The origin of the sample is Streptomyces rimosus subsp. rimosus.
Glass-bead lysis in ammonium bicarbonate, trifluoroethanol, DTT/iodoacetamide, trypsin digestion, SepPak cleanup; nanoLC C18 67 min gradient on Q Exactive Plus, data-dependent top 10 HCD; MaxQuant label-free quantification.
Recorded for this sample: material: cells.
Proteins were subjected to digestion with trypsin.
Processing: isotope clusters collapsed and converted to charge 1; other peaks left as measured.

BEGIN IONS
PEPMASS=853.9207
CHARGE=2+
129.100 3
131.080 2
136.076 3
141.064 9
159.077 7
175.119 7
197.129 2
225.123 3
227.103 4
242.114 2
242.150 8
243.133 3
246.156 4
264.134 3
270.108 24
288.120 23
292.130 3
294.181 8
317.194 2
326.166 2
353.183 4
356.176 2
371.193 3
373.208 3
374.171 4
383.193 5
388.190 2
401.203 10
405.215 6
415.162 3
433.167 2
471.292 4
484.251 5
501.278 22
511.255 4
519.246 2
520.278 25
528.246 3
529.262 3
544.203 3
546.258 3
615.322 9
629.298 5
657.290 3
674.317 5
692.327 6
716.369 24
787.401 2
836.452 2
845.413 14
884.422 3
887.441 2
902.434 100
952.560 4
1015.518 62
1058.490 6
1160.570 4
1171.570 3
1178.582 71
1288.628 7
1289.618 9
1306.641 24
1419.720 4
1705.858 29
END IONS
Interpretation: GTELQYLGETNPSAAR (almost certain)
Modifications: none
Formula: C72H115N21O27
Calculated monoisotopic mass: 1705.8271 Da
Backbone bonds with an ion: 13 of 15
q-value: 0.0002
Source protein: Peptide chain release factor 1 (SRIMR7_36285, A0ABY3ZBE1)
Residues: 322-337
Species: Streptomyces rimosus
What each peak is:
* 131.080 = a2
* 136.076 = imm(Y)
* 141.064 = b2-H2O
* 159.077 = b2
* 175.119 = y1
* 225.123 = EL-H2O internal
* 242.150 = LQ internal
* 243.133 = EL internal
* 246.156 = y2
* 264.134 = QY-CO internal
* 270.108 = b3-H2O
* 288.120 = b3
* 292.130 = QY internal
* 317.194 = y3
* 353.183 = ELQ-H2O internal
* 371.193 = ELQ internal
* 373.208 = a4
* 383.193 = b4-H2O
* 401.203 = b4
* 405.215 = LQY internal
* 484.251 = y5-NH3
* 501.278 = y5
* 511.255 = b5-H2O
* 529.262 = b5
* 615.322 = y6
* 674.317 = b6-H2O
* 692.327 = b6
* 716.369 = y7
* 787.401 = b7-H2O
* 845.413 = y8
* 884.422 = y9-H2O
* 902.434 = y9
* 1015.518 = y10
* 1160.570 = y11-H2O
* 1178.582 = y11
* 1288.628 = y12-H2O
* 1289.618 = y12-NH3
* 1306.641 = y12
* 1419.720 = y13